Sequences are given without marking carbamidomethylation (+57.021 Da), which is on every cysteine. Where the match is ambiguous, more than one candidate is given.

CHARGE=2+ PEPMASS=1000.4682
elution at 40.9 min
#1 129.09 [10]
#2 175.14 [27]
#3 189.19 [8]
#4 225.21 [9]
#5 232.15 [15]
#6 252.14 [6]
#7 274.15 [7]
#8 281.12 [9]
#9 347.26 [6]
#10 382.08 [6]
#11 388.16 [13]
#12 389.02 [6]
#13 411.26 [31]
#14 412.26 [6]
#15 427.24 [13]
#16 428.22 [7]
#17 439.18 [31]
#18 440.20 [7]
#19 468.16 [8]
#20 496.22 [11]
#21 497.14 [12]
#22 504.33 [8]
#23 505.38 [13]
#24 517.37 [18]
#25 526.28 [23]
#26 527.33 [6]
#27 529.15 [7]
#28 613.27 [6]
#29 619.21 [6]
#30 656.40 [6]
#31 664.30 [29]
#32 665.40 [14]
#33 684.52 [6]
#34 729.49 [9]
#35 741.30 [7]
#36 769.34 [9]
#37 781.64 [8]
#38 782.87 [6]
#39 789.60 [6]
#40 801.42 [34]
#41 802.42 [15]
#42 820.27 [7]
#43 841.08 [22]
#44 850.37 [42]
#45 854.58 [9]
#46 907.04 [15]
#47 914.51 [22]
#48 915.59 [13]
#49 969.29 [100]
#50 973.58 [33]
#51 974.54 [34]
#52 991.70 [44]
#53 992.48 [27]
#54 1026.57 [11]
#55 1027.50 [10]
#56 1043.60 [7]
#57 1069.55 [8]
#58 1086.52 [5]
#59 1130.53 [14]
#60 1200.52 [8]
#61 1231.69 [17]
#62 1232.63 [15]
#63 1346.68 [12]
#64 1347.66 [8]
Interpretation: MGLHSQDTSELHFENVR, 99%
Modifications: none; Monoisotopic mass: 1998.9218 Da; Share of listed intensity explained: 54%; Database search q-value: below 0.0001; Protein: Acyl-[acyl-carrier-protein] dehydrogenase MbtN (MSMEI_5062, I7GDP0); Species: Mycolicibacterium smegmatis; Observed mass: 1998.922 Da; Order not shown by the fragments: M1-G2, N15-V16
Ion assignments:
#1 129.09 [10] "unknown"
#2 175.14 [27] "y1+"
#3 189.19 [8] "b2+"
#4 225.21 [9] "unknown"
#5 232.15 [15] "unknown"
#6 252.14 [6] "unknown"
#7 274.15 [7] "unknown"
#8 281.12 [9] "unknown"
#9 347.26 [6] "unknown"
#10 382.08 [6] "unknown"
#11 388.16 [13] "y3+"
#12 389.02 [6] "unknown"
#13 411.26 [31] "a4+"
#14 412.26 [6] "unknown"
#15 427.24 [13] "unknown"
#16 428.22 [7] "unknown"
#17 439.18 [31] "b4+"
#18 440.20 [7] "b4+ isotope"
#19 468.16 [8] "unknown"
#20 496.22 [11] "unknown"
#21 497.14 [12] "unknown"
#22 504.33 [8] "unknown"
#23 505.38 [13] "unknown"
#24 517.37 [18] "y4+"
#25 526.28 [23] "b5+"
#26 527.33 [6] "b5+ isotope"
#27 529.15 [7] "unknown"
#28 613.27 [6] "unknown"
#29 619.21 [6] "unknown"
#30 656.40 [6] "unknown"
#31 664.30 [29] "y5+"
#32 665.40 [14] "y5+ isotope"
#33 684.52 [6] "unknown"
#34 729.49 [9] "unknown"
#35 741.30 [7] "a7+"
#36 769.34 [9] "b7+"
#37 781.64 [8] "y13++"
#38 782.87 [6] "unknown"
#39 789.60 [6] "unknown"
#40 801.42 [34] "y6+"
#41 802.42 [15] "y6+ isotope"
#42 820.27 [7] "unknown"
#43 841.08 [22] "y14-H2O++"
#44 850.37 [42] "y14++"
#45 854.58 [9] "unknown"
#46 907.04 [15] "unknown"
#47 914.51 [22] "y7+"
#48 915.59 [13] "y7+ isotope"
#49 969.29 [100] "unknown"
#50 973.58 [33] "unknown"
#51 974.54 [34] "unknown"
#52 991.70 [44] "prec-H2O++"
#53 992.48 [27] "unknown"
#54 1026.57 [11] "y8-NH3+"
#55 1027.50 [10] "unknown"
#56 1043.60 [7] "y8+"
#57 1069.55 [8] "b10-NH3+"
#58 1086.52 [5] "b10+"
#59 1130.53 [14] "y9+"
#60 1200.52 [8] "unknown"
#61 1231.69 [17] "y10+"
#62 1232.63 [15] "y10+ isotope"
#63 1346.68 [12] "y11+"
#64 1347.66 [8] "y11+ isotope"

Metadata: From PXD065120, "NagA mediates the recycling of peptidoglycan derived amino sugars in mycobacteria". The origin of the sample is Mycolicibacterium smegmatis. The sample: material: whole cells; medium: Middlebrook 7H9; time: mid-exponential phase (OD600 0.8); genotype: nagA deletion mutant. Proteolysis was carried out with trypsin. Instrument for these spectra: Orbitrap Fusion. Expect fragment mass errors of up to 0.5 m/z.